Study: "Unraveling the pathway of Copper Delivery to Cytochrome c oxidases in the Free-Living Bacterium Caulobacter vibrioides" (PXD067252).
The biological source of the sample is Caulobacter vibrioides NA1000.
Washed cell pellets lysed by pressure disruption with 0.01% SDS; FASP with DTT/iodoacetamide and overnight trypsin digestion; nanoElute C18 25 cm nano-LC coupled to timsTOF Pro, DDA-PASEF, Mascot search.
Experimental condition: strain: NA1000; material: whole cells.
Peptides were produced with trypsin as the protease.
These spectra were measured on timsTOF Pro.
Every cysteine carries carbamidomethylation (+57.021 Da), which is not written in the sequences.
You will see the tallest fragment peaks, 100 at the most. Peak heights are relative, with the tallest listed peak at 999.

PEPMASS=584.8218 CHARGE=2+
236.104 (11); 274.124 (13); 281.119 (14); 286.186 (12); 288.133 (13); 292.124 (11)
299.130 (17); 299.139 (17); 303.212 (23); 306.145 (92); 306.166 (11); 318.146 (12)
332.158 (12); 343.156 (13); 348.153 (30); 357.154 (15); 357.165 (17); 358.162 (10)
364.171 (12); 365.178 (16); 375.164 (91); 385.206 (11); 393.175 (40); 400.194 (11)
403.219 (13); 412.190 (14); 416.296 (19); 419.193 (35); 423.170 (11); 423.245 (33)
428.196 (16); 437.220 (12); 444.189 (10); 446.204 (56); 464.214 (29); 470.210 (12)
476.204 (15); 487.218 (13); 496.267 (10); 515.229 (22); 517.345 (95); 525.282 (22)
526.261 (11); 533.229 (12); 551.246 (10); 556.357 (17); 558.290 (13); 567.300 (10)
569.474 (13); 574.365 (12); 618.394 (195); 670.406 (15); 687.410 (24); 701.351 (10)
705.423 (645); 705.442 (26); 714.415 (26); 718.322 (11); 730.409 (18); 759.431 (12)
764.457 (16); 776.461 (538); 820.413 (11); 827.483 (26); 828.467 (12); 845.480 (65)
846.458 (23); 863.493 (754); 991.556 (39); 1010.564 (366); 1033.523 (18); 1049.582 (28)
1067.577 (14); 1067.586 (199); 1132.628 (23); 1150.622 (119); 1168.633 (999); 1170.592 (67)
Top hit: TGFSASTTIKR
Estimated confidence: 99%
Mods: none
Mass error: +3.6 ppm
Cleavages seen: 9 of 10
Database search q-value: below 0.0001
Protein's organism: Caulobacter vibrioides
Order not fixed by the main ion series: K10-R11
What each peak is:
ion	m/z
y2 +KR	303.212
y3 +I	416.296
y4 +T	517.345
y5 +T	618.394
y6 +S	705.423
y7 +A	776.461
y8 +S	863.493
y9 +F	1010.564
y10 +G	1067.586
b3 +TGF	306.145
b4 +S	393.175
b5 +A	464.214
b6 +S	551.246
y2-NH3	286.186
y6-H2O	687.410
y7-NH3	759.431
y8-H2O	845.480
y8-H2O 2+	423.245
y10-H2O	1049.582
b3-H2O	288.133
b4-H2O	375.164
b5-H2O	446.204
prec	1168.633
int. STTI	403.219